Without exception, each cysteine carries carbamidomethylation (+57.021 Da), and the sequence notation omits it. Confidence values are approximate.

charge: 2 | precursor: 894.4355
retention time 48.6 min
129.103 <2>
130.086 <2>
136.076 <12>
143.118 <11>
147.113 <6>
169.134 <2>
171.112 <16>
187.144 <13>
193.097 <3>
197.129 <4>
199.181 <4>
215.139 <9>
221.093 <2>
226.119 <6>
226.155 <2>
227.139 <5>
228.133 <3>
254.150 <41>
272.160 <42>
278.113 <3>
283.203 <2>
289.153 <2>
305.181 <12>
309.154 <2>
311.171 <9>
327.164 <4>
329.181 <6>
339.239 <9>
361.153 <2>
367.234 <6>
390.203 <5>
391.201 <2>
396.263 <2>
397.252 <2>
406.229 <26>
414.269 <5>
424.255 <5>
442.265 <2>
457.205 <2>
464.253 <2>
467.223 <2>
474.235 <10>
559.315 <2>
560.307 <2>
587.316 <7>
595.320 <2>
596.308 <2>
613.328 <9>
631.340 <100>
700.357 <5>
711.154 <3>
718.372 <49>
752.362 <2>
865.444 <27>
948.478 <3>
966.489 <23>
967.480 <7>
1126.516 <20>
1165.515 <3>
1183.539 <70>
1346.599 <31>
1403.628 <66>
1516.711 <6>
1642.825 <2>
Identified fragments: {"y1 +K": 147.113, "y3 +GT": 305.181, "y4 +T": 406.229, "y6 +PQ": 631.340, "y7 +S": 718.372, "y8 +F": 865.444, "y9 +T": 966.489, "y10 +C": 1126.516, "y11 +G": 1183.539, "y12 +Y": 1346.599, "y13 +G": 1403.628, "y14 +L": 1516.711, "b2 +GL": 171.112, "b3 +T": 272.160, "b5 +LG": 442.265, "y1-H2O": 129.103, "y1-NH3": 130.086, "y6-H2O": 613.328, "y7-H2O": 700.357, "y9-H2O": 948.478, "b3-H2O": 254.150, "b4-H2O": 367.234, "b5-H2O": 424.255, "b6-H2O": 587.316, "a2": 143.118, "a5": 414.269, "internal LT-CO": 187.144, "internal GY-CO": 193.097, "internal LT-H2O": 197.129, "internal LT": 215.139, "internal GY": 221.093, "internal PQ": 226.119, "internal GYG": 278.113, "internal PQT-H2O": 309.154, "internal PQT": 327.164, "imm(Y)": 136.076}
Interpretation: GLTLGYGCTFSPQTGTK
Confidence: near certain
Not ruled out: none found
Theoretical neutral mass: 1786.8560 Da; Error: +0.3 ppm; Intensity explained: 87%; Protein match: Voltage-dependent anion-selective channel (551325, A0A7M7TFT7); Protein positions: 93-109

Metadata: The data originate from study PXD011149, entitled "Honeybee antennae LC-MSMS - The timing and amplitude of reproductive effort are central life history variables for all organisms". The origin of the sample is Apis mellifera. The protease used was trypsin. The instrument used was Q Exactive.